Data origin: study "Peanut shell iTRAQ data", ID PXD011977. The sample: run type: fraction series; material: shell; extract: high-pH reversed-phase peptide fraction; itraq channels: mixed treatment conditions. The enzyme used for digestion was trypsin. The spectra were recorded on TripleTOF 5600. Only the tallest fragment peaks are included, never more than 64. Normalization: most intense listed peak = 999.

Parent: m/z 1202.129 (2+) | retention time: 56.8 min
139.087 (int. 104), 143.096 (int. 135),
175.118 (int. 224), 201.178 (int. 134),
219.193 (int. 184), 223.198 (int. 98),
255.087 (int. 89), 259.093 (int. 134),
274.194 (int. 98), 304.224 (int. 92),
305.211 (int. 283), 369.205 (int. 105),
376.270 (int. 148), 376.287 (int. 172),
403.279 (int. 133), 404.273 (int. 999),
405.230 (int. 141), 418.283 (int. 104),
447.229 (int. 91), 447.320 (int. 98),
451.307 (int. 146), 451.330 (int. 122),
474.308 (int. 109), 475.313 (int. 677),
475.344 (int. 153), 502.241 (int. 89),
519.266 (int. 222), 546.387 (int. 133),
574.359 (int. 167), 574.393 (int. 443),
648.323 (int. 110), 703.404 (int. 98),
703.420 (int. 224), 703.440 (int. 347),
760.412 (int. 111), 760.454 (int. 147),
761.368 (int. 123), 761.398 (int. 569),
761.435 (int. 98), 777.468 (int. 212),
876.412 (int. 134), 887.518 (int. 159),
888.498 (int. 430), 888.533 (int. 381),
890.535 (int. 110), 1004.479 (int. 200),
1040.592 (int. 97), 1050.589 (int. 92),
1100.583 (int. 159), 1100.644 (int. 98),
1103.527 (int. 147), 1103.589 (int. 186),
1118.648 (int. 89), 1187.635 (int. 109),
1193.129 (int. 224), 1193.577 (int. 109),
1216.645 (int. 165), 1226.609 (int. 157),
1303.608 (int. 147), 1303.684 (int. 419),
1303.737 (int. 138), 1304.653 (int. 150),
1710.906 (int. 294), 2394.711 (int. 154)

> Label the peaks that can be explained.
175.118 y1+, 405.230 y3+, 519.266 y4+, 648.323 y5+, 761.398 y6+, 876.412 y7+, 1004.479 y8+, 1216.645 y10+, 1303.684 y11+, 404.273 b1+, 475.313 b2+, 574.393 b3+, 703.420 b4+, 760.454 b5+, 888.498 b6+, 1100.583 b8+, 1187.635 b9+, 502.241 y4-NH3+, 376.287 a1+, 447.320 a2+, 546.387 a3+, 1193.129 precursor-H2O++, 305.211 tag ion

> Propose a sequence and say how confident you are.
(+304.21)-VAVEGQPDSIVQDIENMVR 0.99

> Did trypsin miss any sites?
It has none.

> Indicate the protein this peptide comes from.
Dynamin-type G domain-containing protein (Ahy_B05g078854, A0A444Z8B7), residues 149 to 167; it is shared, with other genes numbering 3.